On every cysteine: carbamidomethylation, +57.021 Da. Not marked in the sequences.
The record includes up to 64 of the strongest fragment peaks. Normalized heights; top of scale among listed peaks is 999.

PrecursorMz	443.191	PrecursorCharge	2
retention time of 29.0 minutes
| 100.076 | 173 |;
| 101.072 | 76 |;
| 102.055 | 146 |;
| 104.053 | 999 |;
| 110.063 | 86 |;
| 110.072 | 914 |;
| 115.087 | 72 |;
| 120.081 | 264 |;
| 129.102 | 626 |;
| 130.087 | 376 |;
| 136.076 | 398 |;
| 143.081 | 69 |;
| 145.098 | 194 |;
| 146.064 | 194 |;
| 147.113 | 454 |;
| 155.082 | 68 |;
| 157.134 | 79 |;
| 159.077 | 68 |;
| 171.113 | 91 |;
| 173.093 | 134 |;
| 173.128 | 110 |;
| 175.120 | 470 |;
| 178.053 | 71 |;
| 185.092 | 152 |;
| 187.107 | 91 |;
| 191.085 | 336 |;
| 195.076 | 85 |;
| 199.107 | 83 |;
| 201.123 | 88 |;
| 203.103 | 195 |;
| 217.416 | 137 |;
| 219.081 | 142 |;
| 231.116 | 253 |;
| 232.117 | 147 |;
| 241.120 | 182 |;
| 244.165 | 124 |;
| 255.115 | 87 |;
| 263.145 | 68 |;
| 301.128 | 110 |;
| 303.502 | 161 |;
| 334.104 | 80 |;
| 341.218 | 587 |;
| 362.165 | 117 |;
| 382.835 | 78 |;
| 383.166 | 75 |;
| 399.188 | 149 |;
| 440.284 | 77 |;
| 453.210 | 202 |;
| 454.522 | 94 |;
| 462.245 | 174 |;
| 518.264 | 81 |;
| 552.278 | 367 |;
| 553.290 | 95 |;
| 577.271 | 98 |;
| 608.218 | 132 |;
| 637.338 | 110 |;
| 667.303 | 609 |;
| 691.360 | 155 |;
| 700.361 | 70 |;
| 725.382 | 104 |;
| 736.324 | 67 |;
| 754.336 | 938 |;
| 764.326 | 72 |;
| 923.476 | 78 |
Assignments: 104.053 is immonium M, 136.076 is immonium Y, 175.120 is y1, 191.085 is a2, 219.081 is b2, 334.104 is b3, 453.210 is y3, 552.278 is y4, 667.303 is y5, 736.324 is y6-18, 754.336 is y6
Best candidate: MSDVYDR (confidence 99%)
Elemental formula: C36H56N10O14S
Theoretical neutral mass: 884.3698 Da
Matched intensity: 35%
Bond coverage: 5 of 6
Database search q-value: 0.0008
Measured neutral mass: 884.367 Da
Residues the ladder does not order: Y5-D6

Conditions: The sample analysed here came from Cohnella sp. Sample details: strain: 56 VKM B-36720; genome: JAZDQE000000000; material: culture supernatant (secretome); extract: in-gel tryptic digest. Protein digestion was performed with trypsin. Tandem mass spectra were obtained on Q Exactive HF by means of HCD fragmentation.